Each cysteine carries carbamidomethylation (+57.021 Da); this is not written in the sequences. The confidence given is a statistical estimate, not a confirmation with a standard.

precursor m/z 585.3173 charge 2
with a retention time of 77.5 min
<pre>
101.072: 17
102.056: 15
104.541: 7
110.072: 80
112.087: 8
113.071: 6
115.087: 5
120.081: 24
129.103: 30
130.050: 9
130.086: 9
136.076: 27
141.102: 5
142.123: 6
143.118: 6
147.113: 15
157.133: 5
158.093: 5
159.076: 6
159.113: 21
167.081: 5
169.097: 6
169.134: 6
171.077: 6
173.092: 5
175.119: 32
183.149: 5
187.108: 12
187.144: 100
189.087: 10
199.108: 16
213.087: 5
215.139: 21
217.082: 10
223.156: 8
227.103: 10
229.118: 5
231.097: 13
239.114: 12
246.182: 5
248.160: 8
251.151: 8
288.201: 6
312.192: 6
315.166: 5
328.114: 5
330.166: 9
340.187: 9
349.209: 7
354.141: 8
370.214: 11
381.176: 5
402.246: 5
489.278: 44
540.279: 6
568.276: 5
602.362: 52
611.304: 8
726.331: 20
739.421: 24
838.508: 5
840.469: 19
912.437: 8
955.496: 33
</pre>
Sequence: TLDTHLSNIR
Reliability: firm, 99%
Elemental formula: C49H84N16O17
Theoretical neutral mass: 1168.6200 Da
Error: +0.0 ppm
Backbone bonds with an ion: 8 of 9
Protein: Response regulator receiver domain protein (L490_4871, A0ABR4RFV5)
Position in protein: 196-205
Fragment matches: 110.072 (H immonium), 112.087 (R-NH3 immonium), 158.093 (y1-NH3), 175.119 (y1), 187.144 (a2), 189.087 (DT-CO internal), 215.139 (b2), 217.082 (DT internal), 223.156 (HL-CO internal), 229.118 (LD internal), 239.114 (TH internal), 251.151 (HL internal), 288.201 (y2), 315.166 (LSN internal), 330.166 (b3), 354.141 (DTH internal), 370.214 (y6++), 402.246 (y3), 489.278 (y4), 540.279 (a5), 568.276 (b5), 602.362 (y5), 739.421 (y6), 840.469 (y7), 955.496 (y8)
Probably mixed in: EESVDFDTTK [z=2] - 147.113 (y1), 248.160 (y2), 349.209 (y3), 611.304 (y5), 726.331 (y6), 912.437 (y8)

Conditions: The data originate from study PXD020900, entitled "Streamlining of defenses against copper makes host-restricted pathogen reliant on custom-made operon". The sample originates from Bordetella bronchiseptica. The study examines how Bordetella species cope with copper excess. Bacteria grown in Stainer-Scholte medium with or without 2 mM CuSO4 were analysed by shotgun proteomics of soluble and insoluble fractions to find copper-induced proteins. Protein digestion was performed with trypsin. Measurements were performed with Q Exactive as the instrument.